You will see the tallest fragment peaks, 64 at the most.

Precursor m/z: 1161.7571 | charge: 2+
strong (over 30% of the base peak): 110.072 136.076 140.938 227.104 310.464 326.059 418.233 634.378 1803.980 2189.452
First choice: [TMTpro]-SIEPYLK[TMTpro]K[TMTpro]K[TMTpro]
Assignment confidence: 60%
Peak identities: [(136.076, "Imm-Y"), (634.378, "b(3)")]

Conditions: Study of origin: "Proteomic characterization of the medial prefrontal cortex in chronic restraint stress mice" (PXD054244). The sample is from Mus musculus. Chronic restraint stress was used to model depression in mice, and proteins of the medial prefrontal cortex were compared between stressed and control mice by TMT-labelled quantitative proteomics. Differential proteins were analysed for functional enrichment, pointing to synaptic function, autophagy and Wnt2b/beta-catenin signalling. Sample conditions: material: medial prefrontal cortex. Digested with trypsin. MS instrument: Orbitrap Fusion Lumos.